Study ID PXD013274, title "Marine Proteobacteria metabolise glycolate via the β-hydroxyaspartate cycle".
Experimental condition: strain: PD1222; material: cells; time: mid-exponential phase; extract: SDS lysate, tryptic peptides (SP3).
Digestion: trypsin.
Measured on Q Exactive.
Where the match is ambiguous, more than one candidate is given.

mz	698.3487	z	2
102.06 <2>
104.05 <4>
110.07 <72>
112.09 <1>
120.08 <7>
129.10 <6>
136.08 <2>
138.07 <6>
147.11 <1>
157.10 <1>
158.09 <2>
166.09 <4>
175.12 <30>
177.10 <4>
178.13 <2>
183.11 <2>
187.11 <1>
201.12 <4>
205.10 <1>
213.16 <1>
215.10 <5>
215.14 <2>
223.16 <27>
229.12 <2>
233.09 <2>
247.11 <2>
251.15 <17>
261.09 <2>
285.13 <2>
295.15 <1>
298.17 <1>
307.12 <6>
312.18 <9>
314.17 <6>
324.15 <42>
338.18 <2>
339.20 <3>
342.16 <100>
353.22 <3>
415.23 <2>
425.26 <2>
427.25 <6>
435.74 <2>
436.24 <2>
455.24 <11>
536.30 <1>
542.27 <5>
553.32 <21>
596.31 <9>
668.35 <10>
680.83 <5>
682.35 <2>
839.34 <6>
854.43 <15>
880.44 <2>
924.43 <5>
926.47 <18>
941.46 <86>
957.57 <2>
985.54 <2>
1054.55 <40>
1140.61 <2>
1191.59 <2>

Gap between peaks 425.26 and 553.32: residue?
A residue mass of 128.06, that of glutamine (Q), matches the observed gap of 128.06.

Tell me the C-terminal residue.
R = arginine.

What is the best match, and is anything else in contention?
  GFHISWDQLHR, high

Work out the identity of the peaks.
y1 at 175.12 | y2 at 312.18 | y3 at 425.26 | y4 at 553.32 | y5 at 668.35 | y6 at 854.43 | y7 at 941.46 | y8 at 1054.55 | y9^2+ at 596.31 | b2 at 205.10 | b3 at 342.16 | b4 at 455.24 | b5 at 542.27 | y1-17 at 158.09 | y2-17 at 295.15 | y4-17 at 536.30 | y7-17 at 924.43 | b3-18 at 324.15 | a2 at 177.10 | a4 at 427.25 | internal IS-18 at 183.11 | internal IS at 201.12 | internal HI-28 at 223.16 | internal HI at 251.15 | internal FH at 285.13 | internal HIS at 338.18 | immonium H at 110.07 | immonium R-17 at 112.09 | immonium F at 120.08

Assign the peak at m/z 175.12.
m/z 175.12 is labelled y1, which refers to the last residue (R), charge 1+.

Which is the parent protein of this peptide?
Xanthine-guanine phosphoribosyltransferase (gpt, A1B0C3), residues 10 to 20.